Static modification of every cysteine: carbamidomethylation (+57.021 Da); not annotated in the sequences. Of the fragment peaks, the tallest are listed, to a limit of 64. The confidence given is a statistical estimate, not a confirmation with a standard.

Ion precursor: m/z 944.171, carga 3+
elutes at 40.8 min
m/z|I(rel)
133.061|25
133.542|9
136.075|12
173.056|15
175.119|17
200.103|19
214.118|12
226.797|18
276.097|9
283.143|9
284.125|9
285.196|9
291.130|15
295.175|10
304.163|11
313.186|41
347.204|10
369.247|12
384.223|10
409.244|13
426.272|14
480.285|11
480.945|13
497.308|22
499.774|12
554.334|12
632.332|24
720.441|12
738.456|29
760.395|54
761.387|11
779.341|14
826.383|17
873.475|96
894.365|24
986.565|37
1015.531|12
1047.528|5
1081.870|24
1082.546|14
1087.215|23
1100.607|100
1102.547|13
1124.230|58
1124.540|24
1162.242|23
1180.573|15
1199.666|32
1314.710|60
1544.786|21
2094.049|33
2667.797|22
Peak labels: 175.119: y1 +R; 304.163: y2 +E; 632.332: y5 +SQI; 760.395: y6 +Q; 873.475: y7 +I; 986.565: y8 +I; 1100.607: y9 +N; 1199.666: y10 +V; 1314.710: y11 +D; 1082.546: y19 2+; 200.103: b2 +QA; 313.186: b3 +I; 426.272: b4 +L; 497.308: b5 +A; 738.456: b8 +LGA; 1102.547: y20-NH3 2+; 295.175: b3-H2O; 409.244: b4-NH3; 480.285: b5-NH3; 720.441: b8-H2O; 285.196: a3; 214.118: int. VN; 369.247: int. AILA
Matches:
- QAILALGAPGTFM[+15.9949]TQDVNIIQSQIER - 85%
- anything else - 15%
PTMs: oxidation on M13
Molecular formula: C123H204N34O40S
Theoretical neutral mass: 2829.4695 Da
Intensity explained: 57%
Cleavages seen: 15 of 25
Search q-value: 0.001
Order not shown by the fragments: Q1-A2, L6-G7, P9-Q15, S22-I24

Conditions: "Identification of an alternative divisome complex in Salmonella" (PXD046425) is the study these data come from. Sample origin: Salmonella enterica subsp. enterica serovar Typhimurium str. SL1344. The sample: strain: SL1344; material: membrane protein pull-down; genotype: deletion of PBP3SAL; medium: LB pH 4.6; time: mid-exponential phase; extract: NP-40 solubilised membrane proteins. Protease used: trypsin. Acquisition instrument: Orbitrap Exploris 240.